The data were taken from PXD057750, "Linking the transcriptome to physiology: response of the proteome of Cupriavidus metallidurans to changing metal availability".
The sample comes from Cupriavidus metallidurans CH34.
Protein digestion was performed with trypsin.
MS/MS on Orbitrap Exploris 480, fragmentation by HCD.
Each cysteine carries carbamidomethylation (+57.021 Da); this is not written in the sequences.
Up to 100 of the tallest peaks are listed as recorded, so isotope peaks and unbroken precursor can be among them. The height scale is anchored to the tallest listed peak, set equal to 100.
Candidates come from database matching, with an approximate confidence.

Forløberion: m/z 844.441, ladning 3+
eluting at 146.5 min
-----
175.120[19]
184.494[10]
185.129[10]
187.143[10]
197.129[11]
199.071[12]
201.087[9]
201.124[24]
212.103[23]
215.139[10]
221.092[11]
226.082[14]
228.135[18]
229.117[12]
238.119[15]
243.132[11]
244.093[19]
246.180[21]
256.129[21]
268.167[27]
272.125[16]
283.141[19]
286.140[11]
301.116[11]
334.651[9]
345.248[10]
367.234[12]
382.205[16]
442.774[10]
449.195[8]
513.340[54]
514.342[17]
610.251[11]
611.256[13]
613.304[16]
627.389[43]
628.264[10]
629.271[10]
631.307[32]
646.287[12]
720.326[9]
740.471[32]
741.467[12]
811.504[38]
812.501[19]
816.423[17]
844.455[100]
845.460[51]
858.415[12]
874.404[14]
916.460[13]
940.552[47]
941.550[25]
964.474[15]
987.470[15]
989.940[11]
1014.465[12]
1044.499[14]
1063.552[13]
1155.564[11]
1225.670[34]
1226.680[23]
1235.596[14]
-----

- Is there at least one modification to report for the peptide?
  None.

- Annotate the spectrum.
  - 246.180: y2
- 345.248: y3
- 513.340: y5
- 627.389: y6
- 740.471: y7
- 811.504: y8
- 940.552: y9
- 1225.670: y12
- 244.093: b2
- 646.287: b6
- 874.404: b8
- 987.470: b9
- 1044.499: b10
- 226.082: b2-H2O
- 628.264: b6-H2O
- 185.129: int AI
- 201.087: int EA
- 201.124: int ID-CO
- 212.103: int NP
- 221.092: int GY
- 228.135: int IN
- 229.117: int ID
- 238.119: int PGT-H2O
- 256.129: int PGT
- 268.167: int PAV
- 272.125: int VGD
- 283.141: int NPA
- 286.140: int DIG
- 367.234: int PAVV
- 631.307: int PGTFID
- 514.342: y5 iso1
- 812.501: y8 iso1
- 941.550: y9 iso1
- 1226.680: y12 iso1

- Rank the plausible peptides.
  ENPGTFIDIGYVGDIEAINPAVVK
Conf.: firm

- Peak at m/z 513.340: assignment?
  m/z 513.340 is labelled y5, which refers to the last 5 residues (PAVVK), charge 1+.

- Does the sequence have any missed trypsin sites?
  No missed sites.